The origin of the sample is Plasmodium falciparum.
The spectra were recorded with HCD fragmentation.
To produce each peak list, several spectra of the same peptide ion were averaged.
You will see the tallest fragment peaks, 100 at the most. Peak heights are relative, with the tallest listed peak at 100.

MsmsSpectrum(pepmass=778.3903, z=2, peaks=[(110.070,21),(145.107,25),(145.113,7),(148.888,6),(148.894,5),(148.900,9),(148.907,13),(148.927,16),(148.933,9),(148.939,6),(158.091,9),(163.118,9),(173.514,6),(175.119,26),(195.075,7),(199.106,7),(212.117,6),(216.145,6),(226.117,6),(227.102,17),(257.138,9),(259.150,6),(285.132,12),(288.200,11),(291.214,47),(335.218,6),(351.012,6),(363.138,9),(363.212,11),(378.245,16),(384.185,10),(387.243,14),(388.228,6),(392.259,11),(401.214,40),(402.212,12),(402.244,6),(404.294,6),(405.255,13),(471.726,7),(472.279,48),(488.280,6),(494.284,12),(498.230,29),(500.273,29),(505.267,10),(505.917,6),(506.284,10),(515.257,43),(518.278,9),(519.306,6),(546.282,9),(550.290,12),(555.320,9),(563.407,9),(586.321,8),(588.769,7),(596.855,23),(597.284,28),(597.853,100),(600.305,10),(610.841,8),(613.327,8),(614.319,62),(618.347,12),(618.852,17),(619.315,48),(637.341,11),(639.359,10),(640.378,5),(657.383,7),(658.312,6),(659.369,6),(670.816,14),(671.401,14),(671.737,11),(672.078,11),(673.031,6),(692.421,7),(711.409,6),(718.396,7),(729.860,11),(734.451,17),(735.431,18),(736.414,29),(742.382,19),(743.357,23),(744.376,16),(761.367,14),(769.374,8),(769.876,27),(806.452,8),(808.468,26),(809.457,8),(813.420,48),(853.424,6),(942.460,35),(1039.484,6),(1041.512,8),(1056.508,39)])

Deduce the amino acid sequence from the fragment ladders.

At charge 2+, a precursor m/z of 778.3903 gives a neutral mass of 1554.766 Da.

The y series is read from the C-terminus and starts from water plus a proton (19.018):
y1 175.119: +156.101 = R
y3 401.214: +226.095 = a gap that could be E + P
y4 515.257: +114.043 = N
y6 742.382: +227.125 = a gap that could be A + R, or L/I + N, or Q + V
y7 813.420: +71.038 = A
y9 1056.508: +243.088 = a gap that could be D + Q, or E + N, or G + W
From the end of the y ladder to the whole peptide (MH+): 499.27 = an unassigned stretch

Series: b; read from: N-terminus; start: a proton (1.007):
b1 216.145: +215.138 = A with the terminal +144.10
b2 363.212: +147.067 = F
b3 500.273: +137.061 = H
b4 614.319: +114.046 = N
b5 743.357: +129.038 = E
b7 942.460: +199.103 = a gap that could be A + Q
b8 1041.512: +99.052 = V

From b 942.460, y 742.382 and the neutral mass: 128.06 = Q

So far the sequence reads [+144.1021]-AFHNEAQVN(226.095 Da)R, with masses in place of the unread parts.

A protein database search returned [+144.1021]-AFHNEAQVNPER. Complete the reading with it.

PE accounts for the 226.095 gap (calc. 226.095).
Calculated mass 1554.766 Da; observed 1554.766 Da.

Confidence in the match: almost certain, 99%
Marked peaks:
110.07  imm H
145.11  whole tag
158.09  y1-NH3
175.12  y1
216.15  b1
335.22  a2
363.21  b2
384.19  y3-NH3
401.21  y3
402.21  y3 isotope
471.73  b7++
472.28  a3
498.23  y4-NH3
500.27  b3
515.26  y4
586.32  a4
588.77  y10-NH3++
597.28  y10++
614.32  b4
670.82  y11++
742.38  y6
743.36  b5
769.37  precursor-H2O++
769.88  precursor-NH3++
813.42  y7
942.46  b7
1039.48  y9-NH3
1041.51  b8
1056.51  y9